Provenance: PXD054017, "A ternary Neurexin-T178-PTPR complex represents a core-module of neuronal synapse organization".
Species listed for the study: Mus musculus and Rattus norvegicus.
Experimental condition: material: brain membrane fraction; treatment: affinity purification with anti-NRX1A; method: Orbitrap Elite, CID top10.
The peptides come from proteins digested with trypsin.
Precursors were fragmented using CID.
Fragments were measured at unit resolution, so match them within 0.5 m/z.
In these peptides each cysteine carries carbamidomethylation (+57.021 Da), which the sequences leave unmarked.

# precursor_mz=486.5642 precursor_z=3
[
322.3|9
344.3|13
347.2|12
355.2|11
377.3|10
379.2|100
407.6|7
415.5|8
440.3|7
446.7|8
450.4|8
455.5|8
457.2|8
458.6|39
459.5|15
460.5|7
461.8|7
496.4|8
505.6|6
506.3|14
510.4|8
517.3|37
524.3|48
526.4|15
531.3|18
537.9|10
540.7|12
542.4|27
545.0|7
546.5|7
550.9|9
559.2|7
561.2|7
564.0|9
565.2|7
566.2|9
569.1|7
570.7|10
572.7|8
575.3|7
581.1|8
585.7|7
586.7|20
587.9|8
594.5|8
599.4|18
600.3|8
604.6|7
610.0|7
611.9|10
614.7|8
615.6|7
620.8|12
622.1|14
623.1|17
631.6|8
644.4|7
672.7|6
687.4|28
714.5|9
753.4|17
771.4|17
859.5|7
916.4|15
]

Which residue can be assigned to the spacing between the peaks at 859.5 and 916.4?
A gap of 56.9 fits glycine (G), residue mass 57.0.

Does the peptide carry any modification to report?
None to report.

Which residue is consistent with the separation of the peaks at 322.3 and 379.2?
The observed gap, 56.9, agrees with the residue mass of glycine (G), 57.0.

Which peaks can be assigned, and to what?
* 322.3 = y2
* 379.2 = y3
* 542.4 = y4
* 599.4 = y5
* 771.4 = y7
* 572.7 = y10²⁺
* 687.4 = b8
* 344.3 = b8²⁺
* 859.5 = b10
* 916.4 = b11
* 458.6 = b11²⁺
* 753.4 = y7-H2O
* 506.3 = b7-H2O
* 531.3 = b12-H2O²⁺
* 524.3 = b7 or y9²⁺
* 600.3 = y5 iso1

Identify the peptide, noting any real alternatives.
AGAGGPLYGDGYGFR
Match confidence: 0.99

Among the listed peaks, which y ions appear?
y2, y3, y4, y5, y7 and y10.

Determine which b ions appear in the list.
b8, b10 and b11.

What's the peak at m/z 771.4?
Peak m/z 771.4 -> y7: the last 7 residues (GDGYGFR), charge 1+.